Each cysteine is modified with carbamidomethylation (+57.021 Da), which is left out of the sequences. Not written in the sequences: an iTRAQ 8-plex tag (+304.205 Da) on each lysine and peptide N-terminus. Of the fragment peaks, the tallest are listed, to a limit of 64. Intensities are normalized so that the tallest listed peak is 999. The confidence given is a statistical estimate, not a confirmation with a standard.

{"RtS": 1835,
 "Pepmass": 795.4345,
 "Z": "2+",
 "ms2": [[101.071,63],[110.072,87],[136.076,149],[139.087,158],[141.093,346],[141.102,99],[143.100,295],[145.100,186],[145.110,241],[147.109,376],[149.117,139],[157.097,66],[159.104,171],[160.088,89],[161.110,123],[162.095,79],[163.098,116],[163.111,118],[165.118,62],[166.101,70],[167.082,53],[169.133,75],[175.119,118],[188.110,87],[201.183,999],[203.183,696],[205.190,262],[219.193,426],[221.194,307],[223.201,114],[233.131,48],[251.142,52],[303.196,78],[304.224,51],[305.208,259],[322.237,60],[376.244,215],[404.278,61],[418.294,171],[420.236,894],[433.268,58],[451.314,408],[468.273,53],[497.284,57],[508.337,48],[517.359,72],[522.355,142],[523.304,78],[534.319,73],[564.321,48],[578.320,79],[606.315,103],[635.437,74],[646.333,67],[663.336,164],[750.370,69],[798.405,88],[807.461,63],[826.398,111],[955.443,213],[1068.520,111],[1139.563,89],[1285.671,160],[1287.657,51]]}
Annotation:
b(1)	420.24
y(1)	451.31
b(5)	955.44
b(3)	663.34
imm Y	136.08
y(2)	522.36
b(6)	1068.52
b(4)	826.40
b(2)	606.32
b(7)	1139.56
a(4)	798.41
a(2)	578.32
y(3)	635.44
Match: DWGYELAK (0.90)
PTMs: only the fixed ones | Calculated monoisotopic mass: 1588.8711 Da | Mass error: -10.4 ppm | Matched intensity: 25% | Bonds covered: 7 of 7 | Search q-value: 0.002 | Species: Microcystis aeruginosa | Precursor neutral mass: 1588.854 Da | Stretches of unproven order: none

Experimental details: The sample was sourced from Microcystis aeruginosa. Sample details: strain: FACHB-905; material: cells; medium: BG-11 with varied phosphorus; time: 7 days; mixed conditions: phosphorus 5.4 mg/L (2 replicates), 0.054 mg/L (3 replicates), 0 mg/L (3 replicates); fraction: SCX fraction 8. Proteins were proteolysed with trypsin. Data were collected with HCD fragmentation on Q Exactive HF.